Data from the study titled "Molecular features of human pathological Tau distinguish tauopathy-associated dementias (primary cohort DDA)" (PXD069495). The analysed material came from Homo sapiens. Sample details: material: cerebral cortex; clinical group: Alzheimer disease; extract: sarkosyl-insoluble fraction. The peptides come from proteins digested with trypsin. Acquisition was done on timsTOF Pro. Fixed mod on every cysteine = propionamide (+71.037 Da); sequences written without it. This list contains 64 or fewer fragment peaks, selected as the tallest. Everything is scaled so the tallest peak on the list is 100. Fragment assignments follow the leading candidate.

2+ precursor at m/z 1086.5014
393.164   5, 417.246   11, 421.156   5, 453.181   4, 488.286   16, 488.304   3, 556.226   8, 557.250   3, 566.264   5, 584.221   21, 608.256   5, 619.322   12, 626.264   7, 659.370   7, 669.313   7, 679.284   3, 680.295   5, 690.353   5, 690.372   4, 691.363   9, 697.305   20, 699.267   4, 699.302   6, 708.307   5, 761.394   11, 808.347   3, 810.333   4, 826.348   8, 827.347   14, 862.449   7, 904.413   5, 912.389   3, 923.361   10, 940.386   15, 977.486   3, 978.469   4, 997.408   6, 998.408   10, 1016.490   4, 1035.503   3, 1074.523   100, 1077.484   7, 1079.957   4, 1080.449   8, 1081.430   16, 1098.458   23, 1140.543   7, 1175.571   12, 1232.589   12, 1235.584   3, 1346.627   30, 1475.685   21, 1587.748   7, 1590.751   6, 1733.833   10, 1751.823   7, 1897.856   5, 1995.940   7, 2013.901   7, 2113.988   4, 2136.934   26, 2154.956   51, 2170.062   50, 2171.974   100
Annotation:
ion	m/z
y3	417.246
y4	488.286
y5	619.322
y6	690.353
y7	761.394
y8	862.449
y9	977.486
y10	1074.523
y11	1175.571
y12	1232.589
y13	1346.627
y14	1475.685
y16	1751.823
y18	2013.901
b4	421.156
b5	584.221
b6	697.305
b7	826.348
b8	940.386
b9	997.408
b10	1098.458
y16-H2O	1733.833
b6-H2O	679.284
b7-H2O	808.347
b8-NH3	923.361
b10-H2O	1080.449
b10-NH3	1081.430
a4	393.164
a5	556.226
a6	669.313
a8	912.389
prec-H2O 2+	1077.484
prec	2171.974
Rank 1: ASMMYLENGTPDTAAMALER
Confidence: 99%
Other possibilities: none in contention
Calculated monoisotopic mass: 2170.9697 Da
Intensity explained: 65%
Backbone bonds with an ion: 15 of 19
Source protein: Gamma-soluble NSF attachment protein (NAPG, Q99747)
Residues: 101-120
Stretches of unproven order: A1-S2, L18-R20